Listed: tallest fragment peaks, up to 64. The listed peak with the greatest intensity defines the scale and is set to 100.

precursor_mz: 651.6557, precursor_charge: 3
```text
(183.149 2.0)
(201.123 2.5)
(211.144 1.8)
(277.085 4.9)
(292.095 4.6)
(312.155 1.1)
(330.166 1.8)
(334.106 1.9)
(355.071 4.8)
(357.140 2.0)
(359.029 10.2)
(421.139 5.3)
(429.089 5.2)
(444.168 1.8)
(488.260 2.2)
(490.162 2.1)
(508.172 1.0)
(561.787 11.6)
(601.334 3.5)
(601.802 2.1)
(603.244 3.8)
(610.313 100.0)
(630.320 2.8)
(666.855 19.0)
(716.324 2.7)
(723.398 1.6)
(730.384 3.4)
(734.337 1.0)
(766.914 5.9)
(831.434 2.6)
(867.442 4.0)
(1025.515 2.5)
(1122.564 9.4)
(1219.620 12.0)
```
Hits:
- SGM[+15.9949]ESILPPSAHELAQNR (confidence 0.99)
Molecular formula: C81H133N25O29S | Theoretical neutral mass: 1951.9422 Da | Mass error: +1.6 ppm | Intensity explained: 90% | Backbone bonds with an ion: 10 of 17 | Protein: Patatin-like phospholipase domain-containing protein 4 (PNPLA4, P41247) | Organism: Homo sapiens
Labelled peaks:
LP-CO internal: 183.149
SI internal: 201.123
LP internal: 211.144
M[+15.9949]E internal: 277.085
b3: 292.095
ESI-H2O internal: 312.155
ESI internal: 330.166
GM[+15.9949]E internal: 334.106
b4-CH4SO: 357.140
b4: 421.139
y4: 488.260
b5-H2O: 490.162
b5: 508.172
y10²⁺: 561.787
y11-NH3²⁺: 601.802
b6-H2O: 603.244
y11²⁺: 610.313
parent-CH4SO³⁺: 630.320
y12²⁺: 666.855
b7-H2O: 716.324
y13²⁺: 723.398
y6: 730.384
b7: 734.337
y14²⁺: 766.914
y15²⁺: 831.434
y7: 867.442
y9: 1025.515
y10: 1122.564
y11: 1219.620

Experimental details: Organism: Homo sapiens. Proteins were cut into peptides with trypsin. Method used for fragmentation: HCD.